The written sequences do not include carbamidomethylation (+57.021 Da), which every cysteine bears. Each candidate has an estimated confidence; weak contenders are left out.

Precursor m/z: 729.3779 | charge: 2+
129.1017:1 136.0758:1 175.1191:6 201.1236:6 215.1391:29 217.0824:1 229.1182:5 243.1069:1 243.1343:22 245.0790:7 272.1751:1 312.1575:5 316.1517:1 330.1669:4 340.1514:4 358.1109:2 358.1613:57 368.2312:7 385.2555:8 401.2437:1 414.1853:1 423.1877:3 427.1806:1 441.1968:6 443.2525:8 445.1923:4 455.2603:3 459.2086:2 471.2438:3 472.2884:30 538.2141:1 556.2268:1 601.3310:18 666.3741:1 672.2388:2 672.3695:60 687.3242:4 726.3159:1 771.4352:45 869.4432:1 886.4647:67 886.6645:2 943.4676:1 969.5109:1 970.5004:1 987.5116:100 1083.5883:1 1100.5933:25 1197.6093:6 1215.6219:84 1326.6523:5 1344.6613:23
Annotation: 175.1191 -> y_1, 385.2555 -> y_3, 472.2884 -> y_4, 601.3310 -> y_5, 672.3695 -> y_6, 771.4352 -> y_7, 886.4647 -> y_8, 987.5116 -> y_9, 1100.5933 -> y_10, 1215.6219 -> y_11, 1344.6613 -> y_12, 243.1343 -> b_2, 358.1613 -> b_3, 471.2438 -> b_4, 687.3242 -> b_6, 368.2312 -> y_3-17, 455.2603 -> y_4-17, 869.4432 -> y_8-17, 1197.6093 -> y_11-18, 1326.6523 -> y_12-18, 340.1514 -> b_3-18, 215.1391 -> a_2, 330.1669 -> a_3, 443.2525 -> a_4, 201.1236 -> internal DL-28, 217.0824 -> internal TD, 229.1182 -> internal DL, 245.0790 -> internal ED, 316.1517 -> internal TDV, 445.1923 -> internal DLTD, 459.2086 -> internal EDLT
Peptide: IEDLTDVAESPLR
Reliability: 99%
Modified residues: none
Elemental formula: C62H104N16O24
Calculated mass: 1456.7409 Da
Explained intensity: 95%
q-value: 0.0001
Residues the ladder does not order: P11-L12

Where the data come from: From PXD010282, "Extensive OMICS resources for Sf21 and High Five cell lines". Species in the dataset: Spodoptera frugiperda and Trichoplusia ni. The sample: strain: High Five; material: cells; extract: tryptic peptides, high pH reversed-phase prefractionated; method: MaxQuant Andromeda peak list, HCD FTMS. Protease used: trypsin. Fragment peaks have been charge-reduced to 1+ wherever their charge could be determined.